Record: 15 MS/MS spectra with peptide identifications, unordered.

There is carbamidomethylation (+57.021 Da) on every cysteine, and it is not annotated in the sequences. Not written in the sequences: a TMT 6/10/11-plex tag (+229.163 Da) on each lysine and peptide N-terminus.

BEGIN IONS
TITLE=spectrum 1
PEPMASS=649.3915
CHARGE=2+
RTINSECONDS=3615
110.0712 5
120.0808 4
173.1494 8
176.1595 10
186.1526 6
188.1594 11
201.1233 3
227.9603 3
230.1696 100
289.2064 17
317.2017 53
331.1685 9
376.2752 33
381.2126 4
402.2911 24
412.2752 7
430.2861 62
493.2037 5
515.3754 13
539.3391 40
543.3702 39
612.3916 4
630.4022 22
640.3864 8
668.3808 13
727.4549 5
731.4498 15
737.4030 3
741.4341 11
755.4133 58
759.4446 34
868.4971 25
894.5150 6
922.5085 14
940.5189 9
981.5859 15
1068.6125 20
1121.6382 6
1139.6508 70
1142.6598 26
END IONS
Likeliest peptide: SLISEYK
Confidence: confident
Bond coverage: 6 of 6
From protein: Tiggrin (Tig, Q9VMD9)
Peaks accounted for: {"376.2752": "y1 +K", "539.3391": "y2 +Y", "668.3808": "y3 +E", "755.4133": "y4 +S", "868.4971": "y5 +I", "981.5859": "y6 +L", "317.2017": "b1 +S", "430.2861": "b2 +L", "543.3702": "b3 +I", "630.4022": "b4 +S", "759.4446": "b5 +E", "922.5085": "b6 +Y", "737.4030": "y4-18", "412.2752": "b2-18", "612.3916": "b4-18", "741.4341": "b5-18", "289.2064": "a1", "402.2911": "a2", "515.3754": "a3", "731.4498": "a5", "894.5150": "a6", "640.3864": "prec-18^2", "201.1233": "int IS", "230.1696": "intact tag"}

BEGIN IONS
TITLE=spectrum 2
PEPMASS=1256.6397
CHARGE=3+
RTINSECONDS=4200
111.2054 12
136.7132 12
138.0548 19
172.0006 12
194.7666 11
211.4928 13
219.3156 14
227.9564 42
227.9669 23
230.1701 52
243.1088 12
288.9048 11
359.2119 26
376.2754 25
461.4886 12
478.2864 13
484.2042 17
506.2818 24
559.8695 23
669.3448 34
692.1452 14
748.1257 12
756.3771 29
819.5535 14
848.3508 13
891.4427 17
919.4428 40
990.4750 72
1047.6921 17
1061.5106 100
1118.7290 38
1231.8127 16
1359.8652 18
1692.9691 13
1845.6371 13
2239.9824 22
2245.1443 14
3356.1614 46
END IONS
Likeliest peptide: EFYSYAAPEEQYDEGASNQQIANSLKK
Confidence: probable
Bond coverage: 12 of 26
From protein: RE49895p (TwdlD, Q9VBD2)
Peaks accounted for: {"376.2754": "y1 +K", "1047.6921": "y5", "1118.7290": "y6 +A", "559.8695": "y6^2", "1231.8127": "y7 +I", "1359.8652": "y8 +Q", "359.2119": "b1 +E", "506.2818": "b2 +F", "669.3448": "b3 +Y", "756.3771": "b4 +S", "919.4428": "b5 +Y", "990.4750": "b6 +A", "1061.5106": "b7 +A", "478.2864": "a2", "891.4427": "a5", "243.1088": "int NQ", "484.2042": "int PEEQ", "230.1701": "intact tag"}

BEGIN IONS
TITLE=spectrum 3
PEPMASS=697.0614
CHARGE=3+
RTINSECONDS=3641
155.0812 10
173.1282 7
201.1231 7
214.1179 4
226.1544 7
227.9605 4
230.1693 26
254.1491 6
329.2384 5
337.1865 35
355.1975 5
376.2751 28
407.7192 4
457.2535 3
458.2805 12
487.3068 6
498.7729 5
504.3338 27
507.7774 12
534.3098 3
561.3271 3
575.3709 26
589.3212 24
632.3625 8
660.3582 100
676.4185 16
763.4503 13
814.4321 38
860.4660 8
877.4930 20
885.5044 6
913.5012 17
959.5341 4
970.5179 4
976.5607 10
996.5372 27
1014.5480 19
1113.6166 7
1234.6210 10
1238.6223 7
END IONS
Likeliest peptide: VEMAPGVTVVNSTAQK
Confidence: confident
Bond coverage: 14 of 15
From protein: Large ribosomal subunit protein uL6 (RpL9, P50882)
Peaks accounted for: {"376.2751": "y1 +K", "504.3338": "y2 +Q", "575.3709": "y3 +A", "676.4185": "y4 +T", "763.4503": "y5 +S", "877.4930": "y6 +N", "976.5607": "y7 +V", "329.2384": "b1 +V", "458.2805": "b2 +E", "589.3212": "b3 +M", "660.3582": "b4 +A", "814.4321": "b6 +PG", "913.5012": "b7 +V", "1014.5480": "b8 +T", "1113.6166": "b9 +V", "487.3068": "y2-17", "860.4660": "y6-17", "959.5341": "y7-17", "996.5372": "b8-18", "561.3271": "a3", "632.3625": "a4", "885.5044": "a7", "155.0812": "int PG", "173.1282": "int VT-28", "201.1231": "int VT", "214.1179": "int VN", "254.1491": "int PGV", "355.1975": "int PGVT", "230.1693": "intact tag"}

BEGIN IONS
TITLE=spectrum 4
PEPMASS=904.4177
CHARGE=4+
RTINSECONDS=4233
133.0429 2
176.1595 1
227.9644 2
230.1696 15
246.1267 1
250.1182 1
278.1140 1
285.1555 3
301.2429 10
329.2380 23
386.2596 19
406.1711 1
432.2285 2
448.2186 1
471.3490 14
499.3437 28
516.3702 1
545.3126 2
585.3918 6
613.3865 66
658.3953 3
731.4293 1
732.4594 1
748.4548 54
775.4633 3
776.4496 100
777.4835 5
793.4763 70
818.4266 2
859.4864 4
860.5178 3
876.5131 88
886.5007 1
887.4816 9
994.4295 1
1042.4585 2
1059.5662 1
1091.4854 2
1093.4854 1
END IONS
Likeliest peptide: SDIICLQQSCPPPIAGCHEEPISGFCCPR
Confidence: probable
Bond coverage: 7 of 28
From protein: Tenectin isoform 1 (tnc, D0UGE6)
Peaks accounted for: {"1093.4854": "y9", "1042.4585": "y18^2", "432.2285": "b2 +SD", "545.3126": "b3 +I", "658.3953": "b4 +I", "818.4266": "b5 +C", "1059.5662": "b7 +LQ", "133.0429": "C(cam) immonium", "230.1696": "intact tag"}

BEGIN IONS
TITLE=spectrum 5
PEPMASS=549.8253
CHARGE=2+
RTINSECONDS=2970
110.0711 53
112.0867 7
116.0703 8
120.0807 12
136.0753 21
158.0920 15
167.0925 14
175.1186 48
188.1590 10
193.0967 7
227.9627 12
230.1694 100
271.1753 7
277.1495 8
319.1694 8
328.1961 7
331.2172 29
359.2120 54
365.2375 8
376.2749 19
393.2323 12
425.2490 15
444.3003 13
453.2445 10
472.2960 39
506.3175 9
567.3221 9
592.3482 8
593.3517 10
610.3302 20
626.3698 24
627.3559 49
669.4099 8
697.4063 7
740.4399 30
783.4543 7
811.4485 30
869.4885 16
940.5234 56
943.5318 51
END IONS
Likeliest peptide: ELPGAGGIR
Confidence: confident
Bond coverage: 6 of 8
Peaks accounted for: {"175.1186": "y1 +R", "627.3559": "y7", "740.4399": "y8 +L", "359.2120": "b1 +E", "472.2960": "b2 +L", "626.3698": "b4 +PG", "697.4063": "b5 +A", "811.4485": "b7 +GG", "158.0920": "y1-17", "271.1753": "y2-17", "328.1961": "y3-17", "610.3302": "y7-17", "331.2172": "a1", "444.3003": "a2", "669.4099": "a5", "783.4543": "a7", "453.2445": "int PGAGGI", "112.0867": "R-17 immonium", "230.1694": "intact tag"}

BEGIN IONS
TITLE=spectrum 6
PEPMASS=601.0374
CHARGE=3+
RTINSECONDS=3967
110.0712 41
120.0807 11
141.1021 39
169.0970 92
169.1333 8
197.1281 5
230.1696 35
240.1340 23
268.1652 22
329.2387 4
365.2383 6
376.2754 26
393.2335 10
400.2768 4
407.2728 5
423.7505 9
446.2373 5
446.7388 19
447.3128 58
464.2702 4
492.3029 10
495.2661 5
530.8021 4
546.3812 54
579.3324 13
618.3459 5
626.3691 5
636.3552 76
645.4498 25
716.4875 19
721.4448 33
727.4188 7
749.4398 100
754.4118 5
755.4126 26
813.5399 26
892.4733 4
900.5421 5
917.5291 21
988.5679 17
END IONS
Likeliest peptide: YVSGIPAAPAVVAK
Confidence: confident
Bond coverage: 12 of 13
From protein: Cuticle protein 16.5 (Dmel\CG13047, Q9VV18)
Peaks accounted for: {"376.2754": "y1 +K", "447.3128": "y2 +A", "546.3812": "y3 +V", "645.4498": "y4 +V", "716.4875": "y5 +A", "813.5399": "y6 +P", "407.2728": "y6^2", "393.2335": "b1 +Y", "492.3029": "b2 +V", "579.3324": "b3 +S", "636.3552": "b4 +G", "749.4398": "b5 +I", "917.5291": "b7 +PA", "988.5679": "b8 +A", "618.3459": "b4-18", "365.2383": "a1", "721.4448": "a5", "141.1021": "int PA-28", "169.0970": "int PA", "240.1340": "int PAA", "268.1652": "int GIP", "230.1696": "intact tag"}

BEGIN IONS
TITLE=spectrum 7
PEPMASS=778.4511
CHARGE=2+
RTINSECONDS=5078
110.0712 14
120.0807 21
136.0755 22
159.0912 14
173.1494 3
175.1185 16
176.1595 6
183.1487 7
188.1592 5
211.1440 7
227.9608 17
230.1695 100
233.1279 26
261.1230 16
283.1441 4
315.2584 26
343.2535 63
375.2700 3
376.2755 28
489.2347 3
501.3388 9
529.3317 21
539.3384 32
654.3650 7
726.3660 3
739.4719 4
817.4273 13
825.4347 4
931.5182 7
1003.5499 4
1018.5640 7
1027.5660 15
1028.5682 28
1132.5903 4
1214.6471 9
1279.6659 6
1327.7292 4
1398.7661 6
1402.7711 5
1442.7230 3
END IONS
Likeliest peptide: LWPIYDYK
Confidence: confident
Bond coverage: 6 of 7
From protein: Purple acid phosphatase (Dmel\CG1637, X2JB52)
Peaks accounted for: {"376.2755": "y1 +K", "539.3384": "y2 +Y", "654.3650": "y3 +D", "817.4273": "y4 +Y", "1027.5660": "y6 +PI", "343.2535": "b1 +L", "529.3317": "b2 +W", "739.4719": "b4 +PI", "315.2584": "a1", "501.3388": "a2", "183.1487": "int PI-28", "211.1440": "int PI", "489.2347": "int PIYD", "136.0755": "Y immonium", "159.0912": "W immonium", "230.1695": "intact tag"}

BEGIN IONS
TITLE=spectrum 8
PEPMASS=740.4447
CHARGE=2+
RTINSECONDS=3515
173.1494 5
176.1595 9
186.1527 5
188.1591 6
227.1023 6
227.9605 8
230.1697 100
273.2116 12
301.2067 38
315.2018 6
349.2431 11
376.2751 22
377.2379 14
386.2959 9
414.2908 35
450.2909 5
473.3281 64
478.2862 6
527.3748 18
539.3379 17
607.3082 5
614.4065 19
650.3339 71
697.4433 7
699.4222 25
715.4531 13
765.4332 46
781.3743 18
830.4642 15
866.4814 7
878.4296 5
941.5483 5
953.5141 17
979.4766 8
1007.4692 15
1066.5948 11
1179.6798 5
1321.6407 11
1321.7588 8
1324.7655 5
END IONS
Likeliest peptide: AIISTPEYK
Confidence: confident
Bond coverage: 7 of 8
From protein: Origin recognition complex subunit 3 (Orc3, Q9Y1B4)
Peaks accounted for: {"376.2751": "y1 +K", "539.3379": "y2 +Y", "765.4332": "y4 +PE", "866.4814": "y5 +T", "953.5141": "y6 +S", "1066.5948": "y7 +I", "1179.6798": "y8 +I", "301.2067": "b1 +A", "414.2908": "b2 +I", "527.3748": "b3 +I", "614.4065": "b4 +S", "715.4531": "b5 +T", "941.5483": "b7 +PE", "697.4433": "b5-18", "273.2116": "a1", "386.2959": "a2", "230.1697": "intact tag"}

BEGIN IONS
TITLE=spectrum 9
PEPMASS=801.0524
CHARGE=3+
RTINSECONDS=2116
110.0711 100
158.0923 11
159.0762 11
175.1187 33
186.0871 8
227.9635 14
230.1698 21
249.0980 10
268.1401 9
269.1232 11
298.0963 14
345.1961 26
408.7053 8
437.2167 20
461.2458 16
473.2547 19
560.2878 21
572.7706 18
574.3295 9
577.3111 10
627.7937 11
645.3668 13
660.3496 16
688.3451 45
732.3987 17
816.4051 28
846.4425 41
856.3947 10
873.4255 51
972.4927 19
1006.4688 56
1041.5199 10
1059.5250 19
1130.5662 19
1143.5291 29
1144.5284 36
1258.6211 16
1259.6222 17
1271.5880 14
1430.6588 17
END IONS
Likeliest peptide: DQSQQGVSAQHCNSALGTQR
Confidence: confident
Bond coverage: 17 of 19
From protein: Polypeptide N-acetylgalactosaminyltransferase 2 (Pgant2, Q6WV19)
Peaks accounted for: {"175.1187": "y1 +R", "461.2458": "y4 +GTQ", "574.3295": "y5 +L", "645.3668": "y6 +A", "732.3987": "y7 +S", "846.4425": "y8 +N", "1006.4688": "y9 +C", "1143.5291": "y10 +H", "1271.5880": "y11 +Q", "345.1961": "b1 +D", "473.2547": "b2 +Q", "560.2878": "b3 +S", "688.3451": "b4 +Q", "816.4051": "b5 +Q", "873.4255": "b6 +G", "972.4927": "b7 +V", "1059.5250": "b8 +S", "1130.5662": "b9 +A", "1258.6211": "b10 +Q", "158.0923": "y1-17", "856.3947": "b6-17", "1041.5199": "b8-18", "660.3496": "a4", "159.0762": "int SA", "186.0871": "int QG", "298.0963": "int HC", "110.0711": "H immonium", "230.1698": "intact tag", "1144.5284": "y10+i", "1259.6222": "b10+i"}

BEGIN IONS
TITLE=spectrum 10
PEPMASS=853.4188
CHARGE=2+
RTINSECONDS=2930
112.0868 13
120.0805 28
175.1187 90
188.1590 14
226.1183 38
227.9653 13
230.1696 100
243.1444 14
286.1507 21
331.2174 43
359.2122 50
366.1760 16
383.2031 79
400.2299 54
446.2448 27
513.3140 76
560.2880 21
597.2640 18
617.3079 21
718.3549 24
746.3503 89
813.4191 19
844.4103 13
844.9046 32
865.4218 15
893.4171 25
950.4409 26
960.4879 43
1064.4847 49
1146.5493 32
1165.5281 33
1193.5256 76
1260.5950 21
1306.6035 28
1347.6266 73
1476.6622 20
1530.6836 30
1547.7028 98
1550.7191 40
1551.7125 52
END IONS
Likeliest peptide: ESNGEFGNELPQR
Confidence: confident
Bond coverage: 11 of 12
Peaks accounted for: {"175.1187": "y1 +R", "400.2299": "y3 +PQ", "513.3140": "y4 +L", "813.4191": "y7 +GNE", "960.4879": "y8 +F", "1146.5493": "y10 +GE", "1260.5950": "y11 +N", "1347.6266": "y12 +S", "359.2122": "b1 +E", "446.2448": "b2 +S", "560.2880": "b3 +N", "617.3079": "b4 +G", "746.3503": "b5 +E", "893.4171": "b6 +F", "950.4409": "b7 +G", "1064.4847": "b8 +N", "1193.5256": "b9 +E", "1306.6035": "b10 +L", "286.1507": "y2-17", "383.2031": "y3-17", "331.2174": "a1", "718.3549": "a5", "865.4218": "a6", "1165.5281": "a9", "844.4103": "prec-18^2", "844.9046": "prec-17^2", "226.1183": "int PQ", "112.0868": "R-17 immonium", "120.0805": "F immonium", "230.1696": "intact tag"}

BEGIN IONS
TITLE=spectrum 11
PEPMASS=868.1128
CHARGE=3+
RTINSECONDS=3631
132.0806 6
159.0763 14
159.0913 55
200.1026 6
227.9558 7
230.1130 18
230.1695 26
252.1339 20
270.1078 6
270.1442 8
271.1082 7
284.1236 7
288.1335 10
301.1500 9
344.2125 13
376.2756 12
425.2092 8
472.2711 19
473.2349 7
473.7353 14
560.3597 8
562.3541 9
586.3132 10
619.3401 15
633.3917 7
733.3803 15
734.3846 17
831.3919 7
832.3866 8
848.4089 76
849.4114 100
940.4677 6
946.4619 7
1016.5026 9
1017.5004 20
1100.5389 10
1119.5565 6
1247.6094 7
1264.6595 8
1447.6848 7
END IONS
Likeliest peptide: NQNPEGASNQTVSADNLAWK
Confidence: probable
Bond coverage: 7 of 19
From protein: E3 ubiquitin-protein ligase Ufd4 (Ufd4, Q9VL06)
Peaks accounted for: {"376.2756": "y1 +K", "562.3541": "y2 +W", "633.3917": "y3 +A", "344.2125": "b1 +N", "472.2711": "b2 +Q", "586.3132": "b3 +N", "940.4677": "b7", "284.1236": "int PEG", "159.0913": "W immonium", "230.1695": "intact tag"}

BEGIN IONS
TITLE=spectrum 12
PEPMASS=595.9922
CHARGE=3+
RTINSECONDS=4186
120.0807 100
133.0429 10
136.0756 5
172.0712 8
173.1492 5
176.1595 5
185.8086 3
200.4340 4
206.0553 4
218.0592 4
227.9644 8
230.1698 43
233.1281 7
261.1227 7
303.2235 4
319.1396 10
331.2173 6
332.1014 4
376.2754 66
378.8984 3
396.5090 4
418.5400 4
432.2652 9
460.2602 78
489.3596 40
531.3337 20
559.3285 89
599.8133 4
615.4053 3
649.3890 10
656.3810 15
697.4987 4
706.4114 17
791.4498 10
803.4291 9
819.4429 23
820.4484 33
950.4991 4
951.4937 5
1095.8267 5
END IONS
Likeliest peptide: TEVPYFNGCLK
Confidence: confident
Bond coverage: 10 of 10
Peaks accounted for: {"376.2754": "y1 +K", "489.3596": "y2 +L", "649.3890": "y3 +C", "706.4114": "y4 +G", "820.4484": "y5 +N", "331.2173": "b1 +T", "460.2602": "b2 +E", "559.3285": "b3 +V", "656.3810": "b4 +P", "819.4429": "b5 +Y", "803.4291": "y5-17", "950.4991": "y6-17", "303.2235": "a1", "432.2652": "a2", "531.3337": "a3", "791.4498": "a5", "172.0712": "int NG", "218.0592": "int GC", "233.1281": "int PY-28", "261.1227": "int PY", "319.1396": "int FNG", "332.1014": "int NGC", "120.0807": "F immonium", "133.0429": "C(cam) immonium", "136.0756": "Y immonium", "230.1698": "intact tag"}

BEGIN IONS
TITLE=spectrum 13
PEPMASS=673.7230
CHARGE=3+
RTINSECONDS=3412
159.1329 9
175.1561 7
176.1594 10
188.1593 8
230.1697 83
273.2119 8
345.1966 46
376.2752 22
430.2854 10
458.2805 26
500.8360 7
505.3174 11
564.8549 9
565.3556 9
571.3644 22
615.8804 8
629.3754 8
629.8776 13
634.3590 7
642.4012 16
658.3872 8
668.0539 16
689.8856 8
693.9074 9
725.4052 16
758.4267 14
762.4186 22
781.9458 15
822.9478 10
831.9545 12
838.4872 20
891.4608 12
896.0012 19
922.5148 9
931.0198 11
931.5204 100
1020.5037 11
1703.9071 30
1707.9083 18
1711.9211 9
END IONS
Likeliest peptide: DLLAKEEGAEEK
Confidence: confident
Bond coverage: 10 of 11
From protein: Myosin heavy chain, non-muscle (zip, Q99323)
Peaks accounted for: {"376.2752": "y1 +K", "505.3174": "y2 +E", "634.3590": "y3 +E", "762.4186": "y5 +GA", "891.4608": "y6 +E", "1020.5037": "y7 +E", "345.1966": "b1 +D", "458.2805": "b2 +L", "571.3644": "b3 +L", "642.4012": "b4 +A", "564.8549": "b6^2 +KE", "629.3754": "b7^2 +E", "430.2854": "a2", "668.0539": "prec-17^3", "230.1697": "intact tag", "565.3556": "b6^2+i"}

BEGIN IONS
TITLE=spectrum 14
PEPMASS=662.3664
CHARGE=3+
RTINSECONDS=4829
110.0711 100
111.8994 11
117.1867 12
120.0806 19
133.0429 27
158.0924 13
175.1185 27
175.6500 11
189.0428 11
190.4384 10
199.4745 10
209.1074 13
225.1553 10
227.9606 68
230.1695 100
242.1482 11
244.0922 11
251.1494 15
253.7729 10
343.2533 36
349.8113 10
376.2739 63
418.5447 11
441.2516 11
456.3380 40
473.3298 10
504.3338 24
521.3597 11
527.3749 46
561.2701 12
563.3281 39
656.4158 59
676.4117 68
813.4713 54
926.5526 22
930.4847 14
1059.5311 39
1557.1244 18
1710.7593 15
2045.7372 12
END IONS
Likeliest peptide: LLAECNELHLQFLR
Confidence: confident
Bond coverage: 10 of 13
From protein: Centrosomal protein 135kDa, isoform B (Cep135, M9MSL4)
Peaks accounted for: {"175.1185": "y1 +R", "563.3281": "y4 +QFL", "676.4117": "y5 +L", "813.4713": "y6 +H", "926.5526": "y7 +L", "343.2533": "b1 +L", "456.3380": "b2 +L", "527.3749": "b3 +A", "656.4158": "b4 +E", "930.4847": "b6 +CN", "1059.5311": "b7 +E", "158.0924": "y1-17", "242.1482": "int LQ", "244.0922": "int NE", "251.1494": "int LH", "110.0711": "H immonium", "120.0806": "F immonium", "133.0429": "C(cam) immonium", "230.1695": "intact tag"}

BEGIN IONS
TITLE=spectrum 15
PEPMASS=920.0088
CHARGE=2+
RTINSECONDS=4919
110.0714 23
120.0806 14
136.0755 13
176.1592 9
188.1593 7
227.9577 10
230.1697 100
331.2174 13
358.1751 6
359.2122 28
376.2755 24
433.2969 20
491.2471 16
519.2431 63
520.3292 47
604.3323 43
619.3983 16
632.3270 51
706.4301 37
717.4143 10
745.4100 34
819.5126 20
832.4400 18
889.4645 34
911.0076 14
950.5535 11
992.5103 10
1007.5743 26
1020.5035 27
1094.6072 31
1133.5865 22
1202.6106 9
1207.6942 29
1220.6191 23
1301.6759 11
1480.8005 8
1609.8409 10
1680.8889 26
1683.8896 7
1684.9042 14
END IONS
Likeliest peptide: ECILSGMLSVSGK
Confidence: confident
Bond coverage: 12 of 12
From protein: Rab GDP dissociation inhibitor (Gdi, Q9VLB7)
Peaks accounted for: {"376.2755": "y1 +K", "433.2969": "y2 +G", "520.3292": "y3 +S", "619.3983": "y4 +V", "706.4301": "y5 +S", "819.5126": "y6 +L", "950.5535": "y7 +M", "1007.5743": "y8 +G", "1094.6072": "y9 +S", "1207.6942": "y10 +L", "1480.8005": "y12 +CI", "359.2122": "b1 +E", "519.2431": "b2 +C", "632.3270": "b3 +I", "745.4100": "b4 +L", "832.4400": "b5 +S", "889.4645": "b6 +G", "1020.5035": "b7 +M", "1133.5865": "b8 +L", "1220.6191": "b9 +S", "1202.6106": "b9-18", "1301.6759": "b10-18", "331.2174": "a1", "491.2471": "a2", "604.3323": "a3", "717.4143": "a4", "992.5103": "a7", "911.0076": "prec-18^2", "230.1697": "intact tag"}

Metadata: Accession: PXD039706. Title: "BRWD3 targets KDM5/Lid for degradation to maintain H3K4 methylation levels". Sample organism: Drosophila melanogaster. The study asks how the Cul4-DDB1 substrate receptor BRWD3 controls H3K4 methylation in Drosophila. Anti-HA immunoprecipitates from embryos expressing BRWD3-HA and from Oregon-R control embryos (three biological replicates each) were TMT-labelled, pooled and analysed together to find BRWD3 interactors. Experimental condition: material: embryos; time: 18-24 h after egg laying; extract: anti-HA immunoprecipitation; mixed conditions: BRWD3-HA IP and Oregon-R control IP, 3 replicates each. The protease here was trypsin. Which instrument and fragmentation? Orbitrap Fusion and HCD.